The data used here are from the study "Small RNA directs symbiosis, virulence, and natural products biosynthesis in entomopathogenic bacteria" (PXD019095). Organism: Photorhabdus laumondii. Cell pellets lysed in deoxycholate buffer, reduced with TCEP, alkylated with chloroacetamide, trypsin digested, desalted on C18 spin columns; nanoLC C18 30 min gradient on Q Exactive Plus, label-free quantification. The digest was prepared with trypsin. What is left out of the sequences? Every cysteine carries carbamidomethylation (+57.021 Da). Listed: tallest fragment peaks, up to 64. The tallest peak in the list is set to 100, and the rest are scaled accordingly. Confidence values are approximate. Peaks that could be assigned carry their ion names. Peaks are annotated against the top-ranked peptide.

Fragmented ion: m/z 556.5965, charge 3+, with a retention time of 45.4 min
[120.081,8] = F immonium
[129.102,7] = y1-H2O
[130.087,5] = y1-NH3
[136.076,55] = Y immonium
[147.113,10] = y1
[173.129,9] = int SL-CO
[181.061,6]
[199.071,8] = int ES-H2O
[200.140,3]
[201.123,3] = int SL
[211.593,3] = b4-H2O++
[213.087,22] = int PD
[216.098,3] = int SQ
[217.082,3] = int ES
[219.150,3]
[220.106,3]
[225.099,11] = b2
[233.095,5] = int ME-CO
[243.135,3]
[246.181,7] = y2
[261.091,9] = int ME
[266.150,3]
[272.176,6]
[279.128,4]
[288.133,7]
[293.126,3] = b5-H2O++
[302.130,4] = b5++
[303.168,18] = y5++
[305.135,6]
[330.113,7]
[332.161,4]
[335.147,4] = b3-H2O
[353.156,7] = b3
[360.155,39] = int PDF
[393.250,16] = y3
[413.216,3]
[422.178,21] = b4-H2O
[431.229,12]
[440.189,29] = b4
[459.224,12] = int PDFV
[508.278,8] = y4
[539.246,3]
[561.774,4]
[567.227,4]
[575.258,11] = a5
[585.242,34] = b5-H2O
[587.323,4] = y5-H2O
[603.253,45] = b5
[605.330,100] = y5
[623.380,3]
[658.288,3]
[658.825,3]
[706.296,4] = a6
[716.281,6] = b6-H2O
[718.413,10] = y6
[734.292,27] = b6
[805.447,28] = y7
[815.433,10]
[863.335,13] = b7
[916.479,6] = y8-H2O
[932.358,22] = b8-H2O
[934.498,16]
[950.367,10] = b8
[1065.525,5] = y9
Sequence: HSQSYMESLPDFVK - very high
Calculated monoisotopic mass: 1666.7661 Da
Matched intensity: 85%
Cleavages seen: 12 of 13
Protein match: Acetolactate synthase (ilvI, A0A6L9JLB0)
Taxon: Photorhabdus laumondii
Stretches of unproven order: H1-S2